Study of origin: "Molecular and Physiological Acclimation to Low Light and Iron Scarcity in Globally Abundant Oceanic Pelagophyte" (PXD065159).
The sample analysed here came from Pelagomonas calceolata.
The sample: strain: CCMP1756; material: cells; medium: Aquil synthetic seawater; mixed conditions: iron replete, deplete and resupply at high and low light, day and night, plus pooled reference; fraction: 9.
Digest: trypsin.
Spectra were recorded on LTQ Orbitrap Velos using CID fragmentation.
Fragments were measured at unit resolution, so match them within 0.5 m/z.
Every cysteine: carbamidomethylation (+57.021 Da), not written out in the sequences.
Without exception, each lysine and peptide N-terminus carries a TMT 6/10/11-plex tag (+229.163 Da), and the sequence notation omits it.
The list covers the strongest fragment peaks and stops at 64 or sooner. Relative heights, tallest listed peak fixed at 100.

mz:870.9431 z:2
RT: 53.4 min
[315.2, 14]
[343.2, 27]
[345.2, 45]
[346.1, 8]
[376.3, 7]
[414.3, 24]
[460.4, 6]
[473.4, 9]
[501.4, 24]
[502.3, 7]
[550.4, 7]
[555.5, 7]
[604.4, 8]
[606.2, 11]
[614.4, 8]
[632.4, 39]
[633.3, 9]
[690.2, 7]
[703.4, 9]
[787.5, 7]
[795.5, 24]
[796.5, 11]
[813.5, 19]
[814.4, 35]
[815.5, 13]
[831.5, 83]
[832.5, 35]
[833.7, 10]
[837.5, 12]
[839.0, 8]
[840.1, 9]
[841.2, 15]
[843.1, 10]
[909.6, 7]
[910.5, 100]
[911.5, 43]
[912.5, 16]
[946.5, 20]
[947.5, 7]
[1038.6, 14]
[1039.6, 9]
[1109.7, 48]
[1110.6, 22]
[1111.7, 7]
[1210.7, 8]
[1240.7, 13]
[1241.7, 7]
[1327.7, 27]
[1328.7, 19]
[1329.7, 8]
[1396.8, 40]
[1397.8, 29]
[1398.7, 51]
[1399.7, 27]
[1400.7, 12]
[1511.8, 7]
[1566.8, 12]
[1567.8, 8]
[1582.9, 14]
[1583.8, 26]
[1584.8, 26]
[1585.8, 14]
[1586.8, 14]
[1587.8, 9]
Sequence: LASMYDQATADAVR (confident)
Modifications: only the fixed ones | Molecular formula: C71[13C]4H122N19[15N]O25S | Error: +0.1 ppm | Matched intensity: 76% | Backbone bonds with an ion: 11 of 13 | Organism: Pelagomonas calceolata | Precursor neutral mass: 1739.872 Da | Stretches of unproven order: A8-T9, A12-V13
Assignments:
* 315.2 = a1
* 343.2 = b1
* 345.2 = y3
* 414.3 = b2
* 460.4 = y4
* 473.4 = a3
* 501.4 = b3
* 502.3 = b3 iso1
* 555.5 = y10(2+)
* 604.4 = a4
* 614.4 = b4-18 or y6-18
* 632.4 = y6 or b4
* 703.4 = y7
* 795.5 = b5
* 796.5 = b5 iso1
* 813.5 = y8-18
* 814.4 = y8-17
* 815.5 = y8-17 iso1
* 831.5 = y8
* 832.5 = y8 iso1
* 910.5 = b6
* 911.5 = b6 iso1
* 946.5 = y9
* 947.5 = y9 iso1
* 1038.6 = b7
* 1039.6 = b7 iso1
* 1109.7 = y10 or b8
* 1210.7 = b9
* 1240.7 = y11
* 1241.7 = y11 iso1
* 1327.7 = y12
* 1328.7 = y12 iso1
* 1396.8 = b11
* 1397.8 = b11 iso1
* 1398.7 = y13
* 1399.7 = y13 iso1
* 1566.8 = b13
* 1567.8 = b13 iso1